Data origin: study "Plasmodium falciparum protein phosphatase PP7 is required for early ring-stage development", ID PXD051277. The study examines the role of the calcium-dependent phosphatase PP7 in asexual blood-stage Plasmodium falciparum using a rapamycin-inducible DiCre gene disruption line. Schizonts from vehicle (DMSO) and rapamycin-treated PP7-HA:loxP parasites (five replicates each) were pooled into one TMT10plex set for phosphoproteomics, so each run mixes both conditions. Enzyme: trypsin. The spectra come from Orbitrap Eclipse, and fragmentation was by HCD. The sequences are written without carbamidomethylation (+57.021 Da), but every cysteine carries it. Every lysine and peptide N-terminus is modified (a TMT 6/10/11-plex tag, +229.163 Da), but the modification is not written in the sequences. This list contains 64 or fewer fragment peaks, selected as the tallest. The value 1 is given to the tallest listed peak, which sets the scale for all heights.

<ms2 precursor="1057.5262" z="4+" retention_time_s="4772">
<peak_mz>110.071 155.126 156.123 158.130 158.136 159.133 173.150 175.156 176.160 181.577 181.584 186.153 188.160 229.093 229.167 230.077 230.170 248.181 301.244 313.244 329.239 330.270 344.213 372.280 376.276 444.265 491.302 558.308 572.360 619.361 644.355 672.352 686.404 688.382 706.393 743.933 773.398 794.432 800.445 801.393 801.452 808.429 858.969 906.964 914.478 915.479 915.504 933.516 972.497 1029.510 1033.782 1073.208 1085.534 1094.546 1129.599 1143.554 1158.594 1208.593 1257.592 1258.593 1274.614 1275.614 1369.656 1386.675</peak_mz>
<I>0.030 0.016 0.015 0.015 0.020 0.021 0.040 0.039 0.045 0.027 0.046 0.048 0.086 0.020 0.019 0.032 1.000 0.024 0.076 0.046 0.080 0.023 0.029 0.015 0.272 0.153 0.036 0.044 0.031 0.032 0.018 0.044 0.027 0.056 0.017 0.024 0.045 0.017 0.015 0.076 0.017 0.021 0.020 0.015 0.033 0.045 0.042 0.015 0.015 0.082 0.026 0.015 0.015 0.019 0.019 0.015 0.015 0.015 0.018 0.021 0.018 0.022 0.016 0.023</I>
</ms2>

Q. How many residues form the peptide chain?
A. 28 residues.

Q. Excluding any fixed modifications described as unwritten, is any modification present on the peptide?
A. Yes. Modification(s): phosphorylation on S25.

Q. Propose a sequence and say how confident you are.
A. VDNNEIDNNKVDNNEIDNDKVDNIS[+79.9663]QDK
Confidence in the match: 0.99
Competing matches: none found

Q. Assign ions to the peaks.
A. 230.170 [cleaved tag] | 301.244 [a1] | 329.239 [b1] | 376.276 [y1] | 444.265 [b2] | 491.302 [y2] | 558.308 [b3] | 572.360 [internal-KVD] | 619.361 [y3] | 644.355 [a4] | 672.352 [b4] | 686.404 [internal-NKVD] | 688.382 [y4-H3PO4] | 743.933 [y9-H3PO4²⁺] | 773.398 [a5] | 801.393 [b5] | 914.478 [b6] | 915.504 [y6-H3PO4] | 1029.510 [b7] | 1129.599 [y8-H3PO4] | 1143.554 [b8] | 1208.593 [y17-H3PO4²⁺] | 1257.592 [b9] | 1258.593 [b9+i]

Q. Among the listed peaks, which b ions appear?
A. b1, b2, b3, b4, b5, b6, b7, b8 and b9.

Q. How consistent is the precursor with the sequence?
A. We calculate m/z 1057.5270, so the error is -0.7 ppm.